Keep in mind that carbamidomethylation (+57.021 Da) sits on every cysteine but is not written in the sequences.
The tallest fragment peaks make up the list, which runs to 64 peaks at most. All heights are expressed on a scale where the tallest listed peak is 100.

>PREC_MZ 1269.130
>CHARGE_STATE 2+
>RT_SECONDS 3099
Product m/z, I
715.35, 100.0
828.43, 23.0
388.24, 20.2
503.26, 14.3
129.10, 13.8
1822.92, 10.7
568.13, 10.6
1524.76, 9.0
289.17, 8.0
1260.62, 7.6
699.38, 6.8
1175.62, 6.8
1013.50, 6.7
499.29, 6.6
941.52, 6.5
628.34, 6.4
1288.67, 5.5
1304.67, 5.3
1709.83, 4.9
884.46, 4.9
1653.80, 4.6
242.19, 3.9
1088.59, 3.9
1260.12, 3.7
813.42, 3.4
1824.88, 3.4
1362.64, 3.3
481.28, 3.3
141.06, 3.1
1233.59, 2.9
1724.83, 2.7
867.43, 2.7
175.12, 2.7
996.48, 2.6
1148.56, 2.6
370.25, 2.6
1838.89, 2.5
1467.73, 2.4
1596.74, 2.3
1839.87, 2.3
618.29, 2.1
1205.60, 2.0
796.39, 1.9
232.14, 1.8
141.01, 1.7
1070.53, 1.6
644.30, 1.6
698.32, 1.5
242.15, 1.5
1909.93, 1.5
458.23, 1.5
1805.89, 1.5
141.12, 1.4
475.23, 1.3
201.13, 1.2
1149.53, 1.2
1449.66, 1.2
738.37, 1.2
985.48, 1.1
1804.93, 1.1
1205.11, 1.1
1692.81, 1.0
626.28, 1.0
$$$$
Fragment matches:
y1 175.12
y2 232.14
y3 289.17
y4 388.24
y5 503.26
y6 618.29
y7 715.35
y8 828.43
y9 941.52
y10 1088.59
y11 1175.62
y12 1304.67
y13 1467.73
y14 1524.76
y15 1653.80
y16 1724.83
y17 1838.89
y18 1909.93
y21++ 1148.56
b3 242.15
b4 370.25
b5 499.29
b6 628.34
b7 699.38
b8 813.42
b9 884.46
b10 1013.50
b11 1070.53
b12 1233.59
b13 1362.64
b14 1449.66
b15 1596.74
b16 1709.83
b17 1822.92
y7-NH3 698.32
b5-H2O 481.28
b8-NH3 796.39
b9-NH3 867.43
b10-NH3 996.48
b16-NH3 1692.81
b17-NH3 1805.89
a12 1205.60
p-H2O++ 1260.12
p-NH3++ 1260.62
int. LK 242.19
int. KEEA 458.23
Top candidate: GALKEEANAEGYESFIIPDDVGGR (almost certain, 99%)
Chemical formula: C110H169N29O40
Calculated mass: 2536.2082 Da
Intensity explained: 86%
Backbone bonds with an ion: 21 of 23
Protein match: Glucose-6-phosphate isomerase (pgi, A0A2R8A240)
Location: 184-207
Species: Carnobacterium divergens
Measured neutral mass: 2536.245 Da

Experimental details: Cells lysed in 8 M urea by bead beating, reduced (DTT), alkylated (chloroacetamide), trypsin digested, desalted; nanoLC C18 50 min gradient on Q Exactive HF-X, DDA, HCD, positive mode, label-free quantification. Experimental condition: material: bacterial cells; medium: meat simulation medium; time: exponential growth phase. Proteins were cut into peptides with trypsin. The instrument was Q Exactive HF-X, and the fragmentation method was HCD.